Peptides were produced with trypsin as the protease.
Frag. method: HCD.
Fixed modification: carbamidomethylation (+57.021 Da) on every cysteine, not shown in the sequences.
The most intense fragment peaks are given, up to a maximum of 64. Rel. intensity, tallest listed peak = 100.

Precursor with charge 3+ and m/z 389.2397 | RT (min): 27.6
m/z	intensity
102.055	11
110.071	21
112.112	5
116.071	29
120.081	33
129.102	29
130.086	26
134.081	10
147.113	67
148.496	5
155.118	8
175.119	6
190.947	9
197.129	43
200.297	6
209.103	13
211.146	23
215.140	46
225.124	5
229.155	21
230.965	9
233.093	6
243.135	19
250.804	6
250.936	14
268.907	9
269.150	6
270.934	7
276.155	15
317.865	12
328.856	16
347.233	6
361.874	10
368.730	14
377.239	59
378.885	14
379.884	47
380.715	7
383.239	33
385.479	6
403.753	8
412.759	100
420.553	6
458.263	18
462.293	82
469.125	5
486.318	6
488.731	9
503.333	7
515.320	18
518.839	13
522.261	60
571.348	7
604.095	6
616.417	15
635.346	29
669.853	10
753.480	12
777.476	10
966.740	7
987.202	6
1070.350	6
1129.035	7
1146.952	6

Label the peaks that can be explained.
[(147.113, "y1"), (347.233, "y3"), (503.333, "y4"), (616.417, "y5"), (753.480, "y6"), (377.239, "y6²⁺"), (412.759, "y7²⁺"), (462.293, "y8²⁺"), (518.839, "y9²⁺"), (243.135, "b2"), (129.102, "y1-H2O"), (130.086, "y1-NH3"), (368.730, "y6-NH3²⁺"), (403.753, "y7-H2O²⁺"), (225.124, "b2-H2O"), (102.055, "a1"), (215.140, "a2"), (383.239, "parent-H2O³⁺"), (209.103, "internal AH"), (110.071, "Imm-H")]

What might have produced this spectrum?
1. ELVAHLRSIK, 0.99

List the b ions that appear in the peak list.
b2.

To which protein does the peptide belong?
Gamma-tubulin complex component 2 (TUBGCP2, Q9BSJ2), residues 508 to 517.

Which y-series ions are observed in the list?
y1, y3, y4, y5, y6, y7, y8 and y9.

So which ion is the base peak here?
For m/z 412.759, the assignment is y7²⁺: the last 7 residues (AHLRSIK), charge 2+.